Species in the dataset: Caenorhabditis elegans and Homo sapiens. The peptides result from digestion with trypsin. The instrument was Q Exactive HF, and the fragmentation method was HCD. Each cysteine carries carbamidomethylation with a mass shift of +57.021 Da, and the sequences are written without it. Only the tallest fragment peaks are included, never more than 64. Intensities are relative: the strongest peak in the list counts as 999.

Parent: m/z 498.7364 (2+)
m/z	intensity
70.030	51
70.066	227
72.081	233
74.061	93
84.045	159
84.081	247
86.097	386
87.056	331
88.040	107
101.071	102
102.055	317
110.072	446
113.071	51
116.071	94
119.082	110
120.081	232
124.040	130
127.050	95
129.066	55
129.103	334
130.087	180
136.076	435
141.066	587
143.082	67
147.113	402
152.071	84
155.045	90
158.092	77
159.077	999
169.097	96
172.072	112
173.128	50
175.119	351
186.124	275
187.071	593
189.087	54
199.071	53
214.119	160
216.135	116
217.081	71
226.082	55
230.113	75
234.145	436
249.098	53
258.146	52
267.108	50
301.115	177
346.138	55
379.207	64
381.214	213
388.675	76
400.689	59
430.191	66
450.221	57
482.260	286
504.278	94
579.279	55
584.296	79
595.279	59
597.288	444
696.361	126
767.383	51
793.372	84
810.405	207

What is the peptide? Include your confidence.
GENVDTFSK
Chance of being right: 99%
Could also be: none

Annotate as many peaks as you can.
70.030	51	?
70.066	227	?
72.081	233	V immonium
74.061	93	T immonium
84.045	159	E-H2O immonium
84.081	247	K-NH3 immonium
86.097	386	?
87.056	331	N immonium
88.040	107	D immonium
101.071	102	?
102.055	317	E immonium
110.072	446	?
113.071	51	?
116.071	94	?
119.082	110	?
120.081	232	F immonium
124.040	130	?
127.050	95	?
129.066	55	?
129.103	334	y1-H2O
130.087	180	y1-NH3
136.076	435	?
141.066	587	?
143.082	67	?
147.113	402	y1
152.071	84	?
155.045	90	?
158.092	77	?
159.077	999	a2
169.097	96	?
172.072	112	?
173.128	50	?
175.119	351	?
186.124	275	internal NV-CO
187.071	593	b2
189.087	54	internal DT-CO
199.071	53	internal DT-H2O
214.119	160	internal NV
216.135	116	y2-H2O
217.081	71	internal DT
226.082	55	?
230.113	75	?
234.145	436	y2
249.098	53	?
258.146	52	?
267.108	50	?
301.115	177	b3
346.138	55	?
379.207	64	?
381.214	213	y3
388.675	76	?
400.689	59	?
430.191	66	internal NVDT
450.221	57	?
482.260	286	y4
504.278	94	?
579.279	55	y5-H2O
584.296	79	?
595.279	59	?
597.288	444	y5
696.361	126	y6
767.383	51	?
793.372	84	y7-NH3
810.405	207	y7

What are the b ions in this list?
b2 and b3.

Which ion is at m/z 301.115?
The annotation at m/z 301.115 is b3, which stands for the first 3 residues (GEN), charge 1+.

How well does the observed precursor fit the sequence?
Compared with the calculated m/z (498.7353), the error amounts to +2.3 ppm.